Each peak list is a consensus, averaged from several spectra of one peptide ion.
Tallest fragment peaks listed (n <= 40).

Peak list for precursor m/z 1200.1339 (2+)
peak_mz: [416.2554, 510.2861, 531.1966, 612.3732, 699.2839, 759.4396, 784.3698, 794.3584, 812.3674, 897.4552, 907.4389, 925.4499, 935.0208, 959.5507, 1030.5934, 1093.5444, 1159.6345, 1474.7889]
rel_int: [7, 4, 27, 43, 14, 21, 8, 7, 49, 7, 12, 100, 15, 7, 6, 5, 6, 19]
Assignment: TGEQDPALLPAFEASLFPVLQR
Conf.: 99%
Runners-up: none in contention
Modifications: none | Intensity explained: 99% | Order taken from the database: T1-D5, P6-A7, P10-A11, S15-L16, P18-V19, L20-R22
Fragment assignments:
ion	m/z
y_3	416.26
y_5	612.37
y_6	759.44
y_8	959.55
y_9	1030.59
y_10	1159.63
y_13	1474.79
y_17^2	935.02
b_5	531.20
b_7	699.28
b_8	812.37
b_9	925.45
b_11	1093.54
b_8-H2O	794.36
b_9-H2O	907.44
a_8	784.37
a_9	897.46

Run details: In terms of species, the sample is from Zea mays. Acquired with CID fragmentation.